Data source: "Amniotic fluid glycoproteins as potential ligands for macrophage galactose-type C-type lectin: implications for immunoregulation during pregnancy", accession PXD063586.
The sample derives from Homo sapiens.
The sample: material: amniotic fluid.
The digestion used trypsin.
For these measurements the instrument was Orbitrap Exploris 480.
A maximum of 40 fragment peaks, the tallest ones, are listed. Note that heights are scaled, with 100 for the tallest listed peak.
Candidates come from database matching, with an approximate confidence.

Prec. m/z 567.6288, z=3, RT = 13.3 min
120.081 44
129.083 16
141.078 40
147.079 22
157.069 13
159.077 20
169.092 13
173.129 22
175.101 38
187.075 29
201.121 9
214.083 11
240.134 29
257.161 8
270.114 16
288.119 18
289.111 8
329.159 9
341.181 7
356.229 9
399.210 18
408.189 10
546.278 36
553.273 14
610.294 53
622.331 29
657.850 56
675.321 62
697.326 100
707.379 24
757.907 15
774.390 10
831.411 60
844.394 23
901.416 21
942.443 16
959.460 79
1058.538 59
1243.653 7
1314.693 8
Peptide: ADTVAK[Carbamidomethyl]VQGVEFSHR
Estimated confidence: probable, 90%
Mods: carbamidomethylation on K6
Elemental formula: C73H117N23O24
Calculated monoisotopic mass: 1699.8642 Da
Error: +0.2 ppm
Backbone bonds with an ion: 10 of 14
Residues whose order the peaks leave open: A1-D2, V7-Q8, S13-R15
Assigned peaks: 399.210 = y3 +SHR | 546.278 = y4 +F | 675.321 = y5 +E | 774.390 = y6 +V | 831.411 = y7 +G | 1058.538 = y9 +VQ | 1243.653 = y10 +K[Carbamidomethyl] | 622.331 = y10^2 | 1314.693 = y11 +A | 657.850 = y11^2 | 707.379 = y12^2 +V | 757.907 = y13^2 +T | 288.119 = b3 +ADT | 329.159 = y5-18^2 | 942.443 = y8-17 | 159.077 = a2 | 257.161 = int AK[Carbamidomethyl] | 356.229 = int VAK[Carbamidomethyl] | 120.081 = imm F